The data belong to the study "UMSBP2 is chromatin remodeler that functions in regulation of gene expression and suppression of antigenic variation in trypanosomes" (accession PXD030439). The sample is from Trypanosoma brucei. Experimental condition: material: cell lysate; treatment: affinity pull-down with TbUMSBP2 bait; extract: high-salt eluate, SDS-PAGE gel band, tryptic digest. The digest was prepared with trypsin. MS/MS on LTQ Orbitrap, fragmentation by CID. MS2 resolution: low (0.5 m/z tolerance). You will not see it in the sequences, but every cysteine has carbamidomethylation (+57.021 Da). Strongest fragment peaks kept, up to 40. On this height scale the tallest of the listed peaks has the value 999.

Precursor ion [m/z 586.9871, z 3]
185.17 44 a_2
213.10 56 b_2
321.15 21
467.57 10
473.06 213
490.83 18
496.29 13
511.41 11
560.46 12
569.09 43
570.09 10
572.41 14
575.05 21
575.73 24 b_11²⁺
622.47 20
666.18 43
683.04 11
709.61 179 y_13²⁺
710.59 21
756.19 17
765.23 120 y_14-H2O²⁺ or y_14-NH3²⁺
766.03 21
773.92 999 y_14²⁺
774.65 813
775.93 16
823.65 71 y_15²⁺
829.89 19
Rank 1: LVESSAETLYGLIHAR, probable, 90%
Formula: C78H127N21O25; Mass error: +4.7 ppm; Explained intensity: 52%; Backbone bonds with an ion: 4 of 15; Source protein: Casein kinase II subunit beta (Tb11.01.2590, Q383J7); Residues: 90-105; Species: Trypanosoma brucei; Residues the ladder does not order: S4-G11, L12-R16